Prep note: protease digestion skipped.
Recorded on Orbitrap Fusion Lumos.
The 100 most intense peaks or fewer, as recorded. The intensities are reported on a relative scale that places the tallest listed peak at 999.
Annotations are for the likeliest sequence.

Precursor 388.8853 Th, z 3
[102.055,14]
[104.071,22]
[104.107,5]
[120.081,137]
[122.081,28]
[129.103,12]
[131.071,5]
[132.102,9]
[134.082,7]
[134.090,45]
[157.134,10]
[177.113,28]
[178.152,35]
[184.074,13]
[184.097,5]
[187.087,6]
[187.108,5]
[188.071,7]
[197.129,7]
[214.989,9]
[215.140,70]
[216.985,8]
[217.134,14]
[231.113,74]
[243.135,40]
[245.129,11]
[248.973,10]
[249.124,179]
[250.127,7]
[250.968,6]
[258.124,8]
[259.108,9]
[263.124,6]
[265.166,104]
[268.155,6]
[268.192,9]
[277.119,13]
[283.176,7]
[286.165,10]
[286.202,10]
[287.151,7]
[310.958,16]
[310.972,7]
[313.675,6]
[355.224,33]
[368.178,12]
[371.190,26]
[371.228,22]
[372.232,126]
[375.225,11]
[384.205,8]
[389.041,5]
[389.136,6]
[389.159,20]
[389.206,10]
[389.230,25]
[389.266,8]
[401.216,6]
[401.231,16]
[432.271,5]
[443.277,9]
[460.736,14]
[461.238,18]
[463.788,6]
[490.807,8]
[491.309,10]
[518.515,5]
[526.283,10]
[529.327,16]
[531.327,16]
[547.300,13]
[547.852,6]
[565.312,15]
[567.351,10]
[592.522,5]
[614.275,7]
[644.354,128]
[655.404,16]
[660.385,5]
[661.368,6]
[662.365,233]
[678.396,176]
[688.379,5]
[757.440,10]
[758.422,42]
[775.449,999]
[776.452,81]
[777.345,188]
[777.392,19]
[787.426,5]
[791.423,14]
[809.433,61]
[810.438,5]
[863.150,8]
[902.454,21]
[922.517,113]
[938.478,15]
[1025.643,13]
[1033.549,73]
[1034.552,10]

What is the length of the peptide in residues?
9 residues.

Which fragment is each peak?
132.102: y(1); 375.225: y(3); 531.327: y(4); 678.396: y(5); 775.449: y(6); 922.517: y(7); 526.283: y(8)^2+; 243.135: b(2); 1033.549: b(8); 660.385: y(5)-H2O; 661.368: y(5)-NH3; 757.440: y(6)-H2O; 758.422: y(6)-NH3; 215.140: a(2); 217.134: internal-FP-CO; 245.129: internal-FP; 249.124: internal-EF-CO; 259.108: internal-EF-H2O; 277.119: internal-EF; 401.231: internal-PFR; 432.271: internal-FRK; 529.327: internal-PFRK; 547.300: internal-FRKD; 644.354: internal-PFRKD; 102.055: imm. E; 120.081: imm. F; 250.127: internal-EF-CO M+1; 776.452: y(6) M+1; 1034.552: b(8) M+1

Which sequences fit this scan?
  LEFPFRKDL (confident, 99%)

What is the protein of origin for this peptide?
mRNA-capping enzyme (RNGTT, O60942), residues 325 to 333.

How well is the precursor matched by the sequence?
The m/z should be 388.8852 in theory, so the error is +0.2 ppm.